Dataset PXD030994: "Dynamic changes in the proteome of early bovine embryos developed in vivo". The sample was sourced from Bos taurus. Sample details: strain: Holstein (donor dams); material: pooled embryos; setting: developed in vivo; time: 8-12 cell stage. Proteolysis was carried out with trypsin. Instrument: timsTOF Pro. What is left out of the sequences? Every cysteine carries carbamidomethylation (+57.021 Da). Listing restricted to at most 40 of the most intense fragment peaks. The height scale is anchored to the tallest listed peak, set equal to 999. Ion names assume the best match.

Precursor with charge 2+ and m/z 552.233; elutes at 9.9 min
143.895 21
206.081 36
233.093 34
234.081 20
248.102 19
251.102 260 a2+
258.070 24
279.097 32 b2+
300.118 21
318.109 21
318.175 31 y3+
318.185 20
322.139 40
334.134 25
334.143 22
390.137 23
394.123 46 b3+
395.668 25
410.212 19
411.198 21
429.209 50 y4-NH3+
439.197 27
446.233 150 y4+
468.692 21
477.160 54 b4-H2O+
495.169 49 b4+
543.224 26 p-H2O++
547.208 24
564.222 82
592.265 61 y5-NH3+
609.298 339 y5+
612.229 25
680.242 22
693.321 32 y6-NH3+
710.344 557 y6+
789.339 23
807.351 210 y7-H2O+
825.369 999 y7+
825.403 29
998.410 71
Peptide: DYDTYQGNK (99%)
Chemical formula: C47H66N12O19 | Calculated monoisotopic mass: 1102.4567 Da | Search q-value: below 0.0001 | Source protein: 1-aminocyclopropane-1-carboxylate synthase homolog (inactive) like (ACCSL, A0AAA9T1J8) | Organism: Bos taurus